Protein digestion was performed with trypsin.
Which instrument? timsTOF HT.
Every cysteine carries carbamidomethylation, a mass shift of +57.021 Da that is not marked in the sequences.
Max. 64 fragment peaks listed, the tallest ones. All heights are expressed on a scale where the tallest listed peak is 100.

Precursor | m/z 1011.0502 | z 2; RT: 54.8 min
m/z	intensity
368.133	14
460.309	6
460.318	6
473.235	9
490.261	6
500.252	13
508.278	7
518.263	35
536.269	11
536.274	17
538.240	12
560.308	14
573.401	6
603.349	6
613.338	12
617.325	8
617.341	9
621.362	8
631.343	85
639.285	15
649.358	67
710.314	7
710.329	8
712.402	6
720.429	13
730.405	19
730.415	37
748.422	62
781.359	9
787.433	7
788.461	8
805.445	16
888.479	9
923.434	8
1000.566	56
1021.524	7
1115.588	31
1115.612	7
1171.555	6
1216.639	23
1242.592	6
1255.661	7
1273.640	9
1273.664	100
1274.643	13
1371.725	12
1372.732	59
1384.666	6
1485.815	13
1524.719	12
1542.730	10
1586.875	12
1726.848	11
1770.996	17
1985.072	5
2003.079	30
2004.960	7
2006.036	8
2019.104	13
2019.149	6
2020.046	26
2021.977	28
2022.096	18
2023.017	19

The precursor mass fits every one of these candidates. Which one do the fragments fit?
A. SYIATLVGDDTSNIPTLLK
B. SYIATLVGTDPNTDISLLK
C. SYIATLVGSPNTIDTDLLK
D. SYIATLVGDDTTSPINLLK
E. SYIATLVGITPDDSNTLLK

Selected: B, SYIATLVGTDPNTDISLLK. Ion types: b and y; matched: 10 for A, 15 for B, 10 for C, 10 for D and 10 for E.

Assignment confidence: very strong
Assigned peaks: y12 1273.664 | b6-H2O 631.343 | b6 649.358 | b7 748.422 | y13 1372.732 | y9 1000.566 | b7-H2O 730.415 | b5-H2O 518.263 | y10 1115.588 | y11 1216.639 | b5 536.274 | y17 1770.996 | b8 805.445 | a7 720.429 | y14 1485.815 | y15 1586.875 | b9-H2O 888.479 | a6 621.362 | b10 1021.524 | y12-H2O 1255.661 | a5 508.278 | b8-H2O 787.433 | y5 573.401 | y4 460.309